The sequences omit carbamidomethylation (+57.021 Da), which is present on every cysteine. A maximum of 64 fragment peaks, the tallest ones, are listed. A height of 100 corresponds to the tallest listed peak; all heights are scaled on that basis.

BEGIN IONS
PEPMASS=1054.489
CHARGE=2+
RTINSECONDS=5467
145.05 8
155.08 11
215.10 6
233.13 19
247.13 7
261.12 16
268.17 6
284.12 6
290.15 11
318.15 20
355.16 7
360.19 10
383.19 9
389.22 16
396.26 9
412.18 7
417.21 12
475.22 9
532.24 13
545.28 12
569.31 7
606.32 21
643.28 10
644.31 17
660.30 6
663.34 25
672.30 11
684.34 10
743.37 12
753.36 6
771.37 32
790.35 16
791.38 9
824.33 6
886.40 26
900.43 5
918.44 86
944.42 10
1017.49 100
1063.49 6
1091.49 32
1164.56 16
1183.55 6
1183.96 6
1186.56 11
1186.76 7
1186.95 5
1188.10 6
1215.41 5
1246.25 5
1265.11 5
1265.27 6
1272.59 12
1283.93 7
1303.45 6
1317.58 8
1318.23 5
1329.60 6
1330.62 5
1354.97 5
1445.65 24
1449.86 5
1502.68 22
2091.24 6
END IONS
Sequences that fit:
* [+42.0106]-MKPAVDEMFPEGAGPYVDL 0.85
* another sequence or form 0.15
Modifications: acetylation on the N-terminus
Calculated mass: 2106.9642 Da
Matched intensity: 46%
Protein match: COP9 signalosome complex subunit 9 (COPS9, Q8WXC6)
Residues: 1-19
Species: Homo sapiens
What each peak is: y2+ (247.13), y5+ (606.32), y6+ (663.34), y10+ (1017.49), y11+ (1164.56), b5+ (569.31), b6+ (684.34), b8+ (944.42), b9+ (1091.49), b11+ (1317.58), b13+ (1445.65), b14+ (1502.68), a9+ (1063.49), internal PAV (268.17), internal PEG (284.12), internal GPY (318.15), internal PEGA (355.16), internal PYV (360.19), internal PAVD (383.19), internal KPAV (396.26), internal PEGAG (412.18), internal GPYV (417.21), internal PYVD (475.22), internal PAVDEM (643.28)

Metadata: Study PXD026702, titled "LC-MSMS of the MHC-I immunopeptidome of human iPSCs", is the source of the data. The biological material was derived from Homo sapiens. Which protease was used? None; the peptides were measured undigested. What were the spectra measured on? Q Exactive HF.